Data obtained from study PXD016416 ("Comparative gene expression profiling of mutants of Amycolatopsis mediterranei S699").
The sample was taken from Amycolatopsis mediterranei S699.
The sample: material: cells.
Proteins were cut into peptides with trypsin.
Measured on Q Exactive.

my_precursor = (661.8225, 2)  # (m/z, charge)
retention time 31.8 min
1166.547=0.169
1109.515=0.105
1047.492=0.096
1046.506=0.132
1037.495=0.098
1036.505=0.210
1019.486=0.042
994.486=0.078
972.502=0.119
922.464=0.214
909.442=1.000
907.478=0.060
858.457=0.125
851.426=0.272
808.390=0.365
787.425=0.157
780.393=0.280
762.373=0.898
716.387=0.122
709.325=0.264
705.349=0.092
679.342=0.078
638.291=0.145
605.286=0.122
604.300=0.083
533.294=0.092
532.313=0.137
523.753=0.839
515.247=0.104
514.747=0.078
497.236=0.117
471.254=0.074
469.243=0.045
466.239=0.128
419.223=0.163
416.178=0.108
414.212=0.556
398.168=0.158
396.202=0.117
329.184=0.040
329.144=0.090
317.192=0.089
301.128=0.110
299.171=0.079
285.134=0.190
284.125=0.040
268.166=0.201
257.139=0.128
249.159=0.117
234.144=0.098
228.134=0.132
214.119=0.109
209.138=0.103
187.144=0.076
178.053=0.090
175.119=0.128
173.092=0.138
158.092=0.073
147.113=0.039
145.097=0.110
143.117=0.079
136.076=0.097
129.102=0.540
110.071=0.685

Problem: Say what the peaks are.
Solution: y1+ = 175.119 | y3+ = 317.192 | y6+ = 604.300 | y7+ = 705.349 | y8+ = 762.373 | y9+ = 909.442 | y10+ = 1046.506 | y10++ = 523.753 | y11++ = 605.286 | b3+ = 414.212 | y1-NH3+ = 158.092 | y10-H2O++ = 514.747 | b3-H2O+ = 396.202 | a2+ = 249.159 | int(HF-CO) = 257.139 | int(HF) = 285.134 | int(YH) = 301.128 | int(GEAA) = 329.144 | immonium H = 110.071 | immonium Y = 136.076

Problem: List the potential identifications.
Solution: LYHFGTTGEAAR
Assignment confidence: probable
Another precursor seems to contribute: ATLNAATM(+15.99)LGQSK (2+), giving y1+ = 147.113 | b2+ = 173.092 | y2+ = 234.144 | y4+ = 419.223 | b5+ = 471.254 | y6+ = 679.342 | y7+ = 780.393 | y8+ = 851.426 | y9+ = 922.464 | y10+ = 1036.505